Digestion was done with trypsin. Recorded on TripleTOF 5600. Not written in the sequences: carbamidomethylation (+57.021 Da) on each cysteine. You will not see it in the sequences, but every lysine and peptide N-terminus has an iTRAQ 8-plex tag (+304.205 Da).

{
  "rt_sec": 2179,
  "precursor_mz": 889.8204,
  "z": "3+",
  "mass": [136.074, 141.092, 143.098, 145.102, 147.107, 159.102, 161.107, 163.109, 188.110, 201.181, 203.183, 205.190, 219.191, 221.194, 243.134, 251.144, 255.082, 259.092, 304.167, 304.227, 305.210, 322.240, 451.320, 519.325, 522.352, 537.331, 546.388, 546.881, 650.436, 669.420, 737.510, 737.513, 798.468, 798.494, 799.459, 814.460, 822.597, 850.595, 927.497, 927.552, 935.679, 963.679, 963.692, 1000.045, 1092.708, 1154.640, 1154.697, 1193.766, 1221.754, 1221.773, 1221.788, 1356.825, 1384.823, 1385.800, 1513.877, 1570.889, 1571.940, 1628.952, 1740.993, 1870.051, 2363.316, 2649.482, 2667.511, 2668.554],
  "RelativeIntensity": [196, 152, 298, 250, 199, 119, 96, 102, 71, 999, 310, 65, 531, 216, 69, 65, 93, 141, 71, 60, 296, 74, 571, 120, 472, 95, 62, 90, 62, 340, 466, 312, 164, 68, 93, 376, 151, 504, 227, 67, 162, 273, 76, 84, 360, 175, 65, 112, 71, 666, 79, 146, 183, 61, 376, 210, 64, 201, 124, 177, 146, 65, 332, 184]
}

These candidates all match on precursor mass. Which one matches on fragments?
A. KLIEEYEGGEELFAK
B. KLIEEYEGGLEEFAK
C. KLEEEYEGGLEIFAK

Option: B; peptide: KLIEEYEGGLEEFAK. Number of matched b and y ions: 14 for A, 18 for B and 6 for C.

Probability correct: 99%
Labelled peaks: 136.074 -> immonium Y, 243.134 -> int. IE, 259.092 -> int. EE, 305.210 -> cleaved tag, 451.320 -> y(1), 522.352 -> y(2), 669.420 -> y(3), 737.513 -> b(1), 798.468 -> y(4), 814.460 -> b(9)++, 822.597 -> a(2), 850.595 -> b(2), 927.497 -> y(5), 935.679 -> a(3), 963.679 -> b(3), 1000.045 -> b(12)++, 1092.708 -> b(4), 1154.640 -> y(8), 1193.766 -> a(5), 1221.773 -> b(5), 1356.825 -> a(6), 1384.823 -> b(6), 1513.877 -> b(7), 1570.889 -> b(8), 1740.993 -> b(10), 1870.051 -> b(11), 2667.511 -> precursor